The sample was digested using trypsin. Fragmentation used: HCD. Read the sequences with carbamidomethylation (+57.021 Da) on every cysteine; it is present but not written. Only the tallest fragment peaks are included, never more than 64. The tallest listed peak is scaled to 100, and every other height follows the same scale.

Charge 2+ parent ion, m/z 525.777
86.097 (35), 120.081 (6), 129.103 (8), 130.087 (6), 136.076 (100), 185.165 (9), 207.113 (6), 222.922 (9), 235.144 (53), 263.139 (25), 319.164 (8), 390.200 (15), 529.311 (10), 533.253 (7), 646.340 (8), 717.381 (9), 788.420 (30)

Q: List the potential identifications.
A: VYAAIE(+14.02)AGDK, probability 0.90

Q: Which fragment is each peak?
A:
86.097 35 imm L/I
120.081 6 none
129.103 8 y1-H2O
130.087 6 y1-NH3
136.076 100 imm Y
185.165 9 none
207.113 6 none
222.922 9 none
235.144 53 a2
263.139 25 b2
319.164 8 y3
390.200 15 y4
529.311 10 none
533.253 7 y5
646.340 8 y6
717.381 9 y7
788.420 30 y8

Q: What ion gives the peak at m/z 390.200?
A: m/z 390.200 is identified as y4, representing the last 4 residues (AGDK), charge 1+.

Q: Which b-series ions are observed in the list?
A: b2.

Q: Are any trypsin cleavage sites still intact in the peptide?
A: Zero missed sites.

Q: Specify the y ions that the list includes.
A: y3, y4, y5, y6, y7 and y8.